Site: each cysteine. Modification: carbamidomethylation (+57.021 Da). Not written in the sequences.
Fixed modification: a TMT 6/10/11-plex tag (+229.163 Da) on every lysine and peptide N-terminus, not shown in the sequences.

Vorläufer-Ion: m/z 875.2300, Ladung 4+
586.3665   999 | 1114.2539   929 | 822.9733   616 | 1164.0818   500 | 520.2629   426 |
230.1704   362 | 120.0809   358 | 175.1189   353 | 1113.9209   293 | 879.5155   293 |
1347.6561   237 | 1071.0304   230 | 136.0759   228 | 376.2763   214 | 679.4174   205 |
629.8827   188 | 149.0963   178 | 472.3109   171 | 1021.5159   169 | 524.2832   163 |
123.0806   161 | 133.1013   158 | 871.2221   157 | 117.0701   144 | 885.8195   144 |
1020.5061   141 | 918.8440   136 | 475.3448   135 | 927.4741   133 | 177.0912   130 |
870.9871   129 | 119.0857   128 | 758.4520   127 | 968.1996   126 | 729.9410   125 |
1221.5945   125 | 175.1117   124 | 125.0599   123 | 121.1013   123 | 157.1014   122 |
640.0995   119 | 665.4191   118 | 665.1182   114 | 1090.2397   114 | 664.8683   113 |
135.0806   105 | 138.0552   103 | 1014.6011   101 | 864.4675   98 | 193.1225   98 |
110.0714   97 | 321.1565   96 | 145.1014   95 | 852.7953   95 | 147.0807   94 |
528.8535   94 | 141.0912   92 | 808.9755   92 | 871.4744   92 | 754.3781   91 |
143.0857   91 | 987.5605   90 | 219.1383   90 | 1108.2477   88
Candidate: GWLKIDSVTGEIFSAAPLDRETESVYR - 99%
Mods: only the fixed ones
Theoretical neutral mass: 3496.8608 Da
Precursor error: +8.6 ppm
Explained intensity: 45%
Backbone bonds with an ion: 13 of 26
Protein match: Cadherin-17 (Cdh17, Q9R100)
Protein positions: 607-633
Measured neutral mass: 3496.891 Da
Residues the ladder does not order: G1-K4, F13-D19, R20-E21, T22-E23, S24-Y26
Fragment ions: 822.9733 b(11)(2+); 1164.0818 y(21)(2+); 520.2629 y(8)(2+); 230.1704 whole tag; 120.0809 imm(F); 175.1189 y(1); 879.5155 b(12)(2+); 1347.6561 y(11)-NH3; 1071.0304 y(19)(2+); 136.0759 imm(Y); 679.4174 b(8)(2+); 629.8827 b(7)(2+); 472.3109 b(4)(2+); 1021.5159 y(8)-H2O; 524.2832 y(4); 1020.5061 y(18)(2+); 927.4741 y(16)(2+); 758.4520 b(10)(2+); 729.9410 b(9)(2+); 1221.5945 y(22)(2+); 321.1565 y(2)-NH3; 528.8535 b(5)(2+); 754.3781 y(6); 987.5605 b(14)-H2O(2+)

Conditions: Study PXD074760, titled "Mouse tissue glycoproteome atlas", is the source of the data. The sample was taken from Mus musculus. Sample conditions: strain: C57BL/6N; material: small intestine; extract: glycopeptide enriched (ZIC-HILIC); sex: 5 male and 5 female mice plus pooled reference in one TMT set. Peptides were produced with trypsin as the protease. Spectra from Orbitrap Exploris 240, fragmentation method HCD.